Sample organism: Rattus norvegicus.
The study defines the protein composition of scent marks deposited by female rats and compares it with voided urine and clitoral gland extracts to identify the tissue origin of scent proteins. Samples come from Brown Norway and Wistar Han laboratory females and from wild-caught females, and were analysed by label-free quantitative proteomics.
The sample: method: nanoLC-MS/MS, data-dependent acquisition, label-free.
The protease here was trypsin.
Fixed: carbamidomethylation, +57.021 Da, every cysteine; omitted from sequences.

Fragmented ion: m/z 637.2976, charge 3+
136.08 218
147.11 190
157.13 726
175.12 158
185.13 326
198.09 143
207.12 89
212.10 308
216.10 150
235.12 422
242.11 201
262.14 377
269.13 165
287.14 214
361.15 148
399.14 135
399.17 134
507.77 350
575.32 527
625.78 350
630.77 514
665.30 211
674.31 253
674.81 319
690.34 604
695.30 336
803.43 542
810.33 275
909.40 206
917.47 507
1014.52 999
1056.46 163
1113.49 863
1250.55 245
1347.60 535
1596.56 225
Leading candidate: LANTYPHGFVDCSSVDK, 0.99
Mods: only the fixed ones
Precursor error: +1.8 ppm
Protein match: Lactoperoxidase (Lpo, A0ABK0KX43)
Position in protein: 739-755
Stretches of unproven order: L1-A2, N3-Y5, C12-V15
Annotation: {"136.08": "Y immonium", "147.11": "y1", "157.13": "a2", "185.13": "b2", "198.09": "internal NT-H2O", "207.12": "internal PH-CO", "216.10": "internal NT", "235.12": "internal PH", "262.14": "y2", "269.13": "internal ANT-H2O", "287.14": "internal ANT", "625.78": "y11++", "665.30": "y12-H2O++", "674.31": "y12++", "674.81": "y12++ isotope", "695.30": "y6", "810.33": "y7", "909.40": "y8", "1056.46": "y9", "1113.49": "y10", "1250.55": "y11", "1347.60": "y12"}